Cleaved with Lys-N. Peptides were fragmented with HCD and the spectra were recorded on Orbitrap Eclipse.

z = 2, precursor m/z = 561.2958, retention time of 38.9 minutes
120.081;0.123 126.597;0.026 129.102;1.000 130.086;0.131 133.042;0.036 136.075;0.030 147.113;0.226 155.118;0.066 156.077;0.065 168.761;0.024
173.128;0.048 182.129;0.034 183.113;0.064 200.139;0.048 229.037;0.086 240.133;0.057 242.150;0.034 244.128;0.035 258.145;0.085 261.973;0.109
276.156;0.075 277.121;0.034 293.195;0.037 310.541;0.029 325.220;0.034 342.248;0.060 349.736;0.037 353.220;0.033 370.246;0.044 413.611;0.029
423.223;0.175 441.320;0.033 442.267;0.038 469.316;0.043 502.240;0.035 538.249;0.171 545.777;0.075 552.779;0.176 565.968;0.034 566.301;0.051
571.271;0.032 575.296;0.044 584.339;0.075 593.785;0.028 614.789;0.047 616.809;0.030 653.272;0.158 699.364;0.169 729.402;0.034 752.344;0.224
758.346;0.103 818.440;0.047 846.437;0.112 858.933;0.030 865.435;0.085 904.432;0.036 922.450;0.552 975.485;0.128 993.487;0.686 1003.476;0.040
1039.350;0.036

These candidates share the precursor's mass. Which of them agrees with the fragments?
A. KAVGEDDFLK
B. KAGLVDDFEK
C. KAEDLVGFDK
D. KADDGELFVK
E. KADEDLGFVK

Answer: B

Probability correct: 0.99
Identified fragments: {"129.102": "y(1)-H2O", "993.487": "y(9)", "922.450": "y(8)", "147.113": "y(1)", "752.344": "y(6)", "552.779": "precursor-NH3(2+)", "423.223": "y(3)", "538.249": "y(4)", "699.364": "b(7)", "653.272": "y(5)", "130.086": "y(1)-NH3", "975.485": "b(9)", "120.081": "F immonium", "846.437": "b(8)", "865.435": "y(7)", "258.145": "y(2)-H2O", "276.156": "y(2)", "584.339": "b(6)", "183.113": "b(2)-NH3", "342.248": "a(4)", "240.133": "b(3)-NH3", "200.139": "b(2)", "818.440": "a(8)", "370.246": "b(4)", "469.316": "b(5)", "904.432": "y(8)-H2O", "242.150": "int. AGL", "182.129": "b(2)-H2O", "353.220": "b(4)-NH3", "441.320": "a(5)"}